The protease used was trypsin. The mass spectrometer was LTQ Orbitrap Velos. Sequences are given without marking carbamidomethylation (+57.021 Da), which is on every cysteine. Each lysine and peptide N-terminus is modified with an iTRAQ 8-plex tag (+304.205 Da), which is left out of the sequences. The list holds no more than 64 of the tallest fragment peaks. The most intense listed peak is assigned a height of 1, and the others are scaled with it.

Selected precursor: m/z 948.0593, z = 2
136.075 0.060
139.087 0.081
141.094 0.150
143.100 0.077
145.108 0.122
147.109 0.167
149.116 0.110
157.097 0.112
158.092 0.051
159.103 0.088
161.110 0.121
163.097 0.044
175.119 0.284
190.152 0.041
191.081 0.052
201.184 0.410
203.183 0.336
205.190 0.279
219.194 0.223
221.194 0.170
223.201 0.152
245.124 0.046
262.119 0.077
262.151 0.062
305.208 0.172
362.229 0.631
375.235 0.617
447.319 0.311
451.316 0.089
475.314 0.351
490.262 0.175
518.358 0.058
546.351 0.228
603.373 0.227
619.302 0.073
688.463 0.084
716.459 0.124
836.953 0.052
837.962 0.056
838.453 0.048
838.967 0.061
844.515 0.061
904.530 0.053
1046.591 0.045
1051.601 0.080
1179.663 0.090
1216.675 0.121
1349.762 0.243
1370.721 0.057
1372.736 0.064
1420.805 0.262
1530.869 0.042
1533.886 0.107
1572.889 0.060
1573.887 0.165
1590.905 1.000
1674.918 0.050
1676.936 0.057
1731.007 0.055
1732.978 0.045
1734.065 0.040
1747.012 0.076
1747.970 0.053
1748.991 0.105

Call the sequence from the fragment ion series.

The precursor ion (m/z 948.0593, charge 2+) has a neutral mass of 1894.104 Da.

In the y series, reading runs from the C-terminus and begins at water plus a proton (19.018):
y1 175.119: +156.101 = R
y2 262.151: +87.032 = S
y3 375.235: +113.084 = L/I
y4 490.262: +115.027 = D
y5 619.302: +129.040 = E
y6 1051.601: +432.299 = K(+304.21)
y7 1179.663: +128.062 = Q
y9 1349.762: +170.099 = possibly A + V, or G + L/I (order not shown)
y10 1420.805: +71.043 = A
y11 1533.886: +113.081 = L/I
Interval from the last y ion to the full peptide (MH+): 361.23 = G with the terminal +304.21

Start at 1.007 (a proton) and follow the b series from the N-terminus:
b1 362.229: +361.222 = G with the terminal +304.21
b2 475.314: +113.085 = L/I
b3 546.351: +71.037 = A
b4 603.373: +57.022 = G
b5 716.459: +113.086 = L/I
b6 844.515: +128.056 = Q

With a calculated mass of 1894.110 Da, GLAGIQKEDLSR is the matched peptide. The steps do not tell L from I, so the letters chosen there are not shown by the ladders.

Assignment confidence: very high
Annotated peaks:
158.09: y1-NH3+
175.12: y1+
245.12: y2-NH3+
262.15: y2+
362.23: b1+
375.24: y3+
447.32: a2+
475.31: b2+
490.26: y4+
518.36: a3+
546.35: b3+
603.37: b4+
619.30: y5+
688.46: a5+
716.46: b5+
844.52: b6+
1051.60: y6+
1179.66: y7+
1349.76: y9+
1420.81: y10+
1533.89: y11+